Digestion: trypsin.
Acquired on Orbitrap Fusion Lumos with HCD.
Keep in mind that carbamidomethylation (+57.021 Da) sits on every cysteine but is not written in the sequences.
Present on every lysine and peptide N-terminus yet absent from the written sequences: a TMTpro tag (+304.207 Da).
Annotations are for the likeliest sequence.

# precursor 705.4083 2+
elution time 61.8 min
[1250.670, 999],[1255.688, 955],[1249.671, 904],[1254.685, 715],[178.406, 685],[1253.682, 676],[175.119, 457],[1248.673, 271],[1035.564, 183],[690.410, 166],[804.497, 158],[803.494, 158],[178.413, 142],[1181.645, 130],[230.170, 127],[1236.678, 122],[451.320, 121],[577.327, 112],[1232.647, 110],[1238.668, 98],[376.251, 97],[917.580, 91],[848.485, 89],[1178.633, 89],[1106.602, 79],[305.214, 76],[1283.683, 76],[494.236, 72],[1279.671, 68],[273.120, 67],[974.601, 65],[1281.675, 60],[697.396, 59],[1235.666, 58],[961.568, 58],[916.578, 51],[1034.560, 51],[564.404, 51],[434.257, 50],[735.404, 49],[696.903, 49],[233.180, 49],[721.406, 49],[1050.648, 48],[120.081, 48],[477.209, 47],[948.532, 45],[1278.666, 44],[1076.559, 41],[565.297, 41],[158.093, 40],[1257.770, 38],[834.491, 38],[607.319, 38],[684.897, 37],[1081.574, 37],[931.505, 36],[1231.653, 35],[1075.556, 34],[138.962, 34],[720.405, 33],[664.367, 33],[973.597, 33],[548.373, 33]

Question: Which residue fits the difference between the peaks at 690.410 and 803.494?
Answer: Gap: 113.084 | Match: leucine or isoleucine (L/I) | Residue mass: 113.084

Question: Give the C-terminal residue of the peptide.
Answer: R, arginine.

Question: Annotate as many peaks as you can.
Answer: 175.12 = y1 +R, 494.24 = y4 +GFD, 607.32 = y5 +L, 720.41 = y6 +L, 1034.56 = y9 +SNL, 376.25 = b1 +A, 577.33 = b3 +SN, 690.41 = b4 +L, 803.49 = b5 +L, 916.58 = b6 +L, 973.60 = b7 +G, 158.09 = y1-17, 273.12 = y2-17, 477.21 = y4-17, 120.08 = Imm-F, 305.21 = whole tag, 804.50 = b5 M+1

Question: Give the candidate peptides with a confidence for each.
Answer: ASNLLLGFDR (prob. 99%)

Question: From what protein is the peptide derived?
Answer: Sortilin-related receptor (SORL1, Q92673), residues 215 to 224.

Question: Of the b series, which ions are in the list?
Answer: b1, b3, b4, b5, b6 and b7.

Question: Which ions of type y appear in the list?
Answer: y1, y4, y5, y6 and y9.